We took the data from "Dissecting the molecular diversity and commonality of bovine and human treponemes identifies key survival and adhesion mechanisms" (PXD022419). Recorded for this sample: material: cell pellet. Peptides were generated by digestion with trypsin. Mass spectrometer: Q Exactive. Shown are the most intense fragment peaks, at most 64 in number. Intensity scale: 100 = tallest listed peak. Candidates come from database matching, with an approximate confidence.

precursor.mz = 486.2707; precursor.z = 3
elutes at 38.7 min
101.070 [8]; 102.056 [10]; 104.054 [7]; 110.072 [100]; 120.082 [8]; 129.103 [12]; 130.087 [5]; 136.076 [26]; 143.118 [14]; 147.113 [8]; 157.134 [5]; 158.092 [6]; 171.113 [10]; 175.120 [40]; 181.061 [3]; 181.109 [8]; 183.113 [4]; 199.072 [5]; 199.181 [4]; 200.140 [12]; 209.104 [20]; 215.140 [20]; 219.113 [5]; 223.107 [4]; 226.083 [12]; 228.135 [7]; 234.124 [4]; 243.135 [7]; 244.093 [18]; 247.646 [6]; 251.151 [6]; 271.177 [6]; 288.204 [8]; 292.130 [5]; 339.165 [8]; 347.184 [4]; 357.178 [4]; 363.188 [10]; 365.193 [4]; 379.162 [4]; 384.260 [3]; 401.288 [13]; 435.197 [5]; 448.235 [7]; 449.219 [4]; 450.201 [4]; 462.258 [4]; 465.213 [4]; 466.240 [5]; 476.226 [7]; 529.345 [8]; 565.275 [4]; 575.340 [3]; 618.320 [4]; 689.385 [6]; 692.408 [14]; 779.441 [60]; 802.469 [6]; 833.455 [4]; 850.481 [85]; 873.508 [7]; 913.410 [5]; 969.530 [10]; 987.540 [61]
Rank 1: IENLHASYQIIR
Estimated confidence: 0.99
PTMs: none | Monoisotopic mass: 1455.7834 Da | Mass error: +4.7 ppm | Cleavages seen: 10 of 11 | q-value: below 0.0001 | Precursor neutral mass: 1455.790 Da
Peak annotations: y1 at 175.120; y2 at 288.204; y3 at 401.288; y4 at 529.345; y5 at 692.408; y6 at 779.441; y7 at 850.481; y8 at 987.540; b2 at 243.135; b3 at 357.178; y1-NH3 at 158.092; y2-NH3 at 271.177; y3-NH3 at 384.260; y7-NH3 at 833.455; y8-H2O at 969.530; b3-H2O at 339.165; a2 at 215.140; int(HA-CO) at 181.109; int(NL-CO) at 200.140; int(HA) at 209.104; int(EN-H2O) at 226.083; int(NL) at 228.135; int(EN) at 244.093; int(LH) at 251.151; int(YQ) at 292.130; int(NLH) at 365.193; int(SYQ) at 379.162; int(ASYQ) at 450.201; immonium Q at 101.070; immonium E at 102.056; immonium H at 110.072; immonium Y at 136.076